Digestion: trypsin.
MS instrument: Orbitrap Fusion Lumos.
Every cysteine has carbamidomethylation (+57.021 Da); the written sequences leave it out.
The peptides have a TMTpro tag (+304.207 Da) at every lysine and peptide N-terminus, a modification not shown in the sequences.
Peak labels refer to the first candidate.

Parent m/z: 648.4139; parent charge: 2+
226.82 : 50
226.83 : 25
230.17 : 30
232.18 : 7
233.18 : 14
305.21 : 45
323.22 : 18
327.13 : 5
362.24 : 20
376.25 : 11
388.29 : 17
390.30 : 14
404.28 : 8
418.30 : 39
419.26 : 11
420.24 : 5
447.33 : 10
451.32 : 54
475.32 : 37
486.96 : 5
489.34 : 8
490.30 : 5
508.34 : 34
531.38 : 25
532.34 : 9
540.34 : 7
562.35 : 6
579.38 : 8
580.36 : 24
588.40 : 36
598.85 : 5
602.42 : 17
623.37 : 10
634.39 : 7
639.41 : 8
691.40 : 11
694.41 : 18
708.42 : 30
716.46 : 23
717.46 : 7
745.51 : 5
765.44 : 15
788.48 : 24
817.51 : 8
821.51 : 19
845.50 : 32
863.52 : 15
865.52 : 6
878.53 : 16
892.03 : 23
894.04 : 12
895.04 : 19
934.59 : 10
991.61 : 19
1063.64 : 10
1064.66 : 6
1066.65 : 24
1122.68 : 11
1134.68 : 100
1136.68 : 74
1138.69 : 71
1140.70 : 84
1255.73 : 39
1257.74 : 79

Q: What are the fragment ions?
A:
| m/z | ion |
|---|---|
| 451.32 | y1 +K |
| 508.34 | y2 +G |
| 623.37 | y3 +N[+0.9840] |
| 694.41 | y4 +A |
| 765.44 | y5 +A |
| 878.53 | y6 +I |
| 418.30 | b1 +L |
| 531.38 | b2 +I |
| 602.42 | b3 +A |
| 788.48 | b5 +AN[+0.9840] |
| 845.50 | b6 +G |
| 390.30 | a1 |
| 817.51 | a6 |
| 639.41 | precursor-H2O^2+ |
| 305.21 | intact tag |

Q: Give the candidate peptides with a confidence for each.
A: LIAAN[+0.9840]GK - 99%

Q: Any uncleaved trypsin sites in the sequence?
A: None were missed.

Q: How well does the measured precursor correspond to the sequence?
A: The error is +2.1 ppm relative to the theoretical m/z of 648.4126.

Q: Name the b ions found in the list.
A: b1, b2, b3, b5 and b6.

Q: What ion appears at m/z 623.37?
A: At m/z 623.37 the ion is y3, which denotes the last 3 residues (NGK), charge 1+.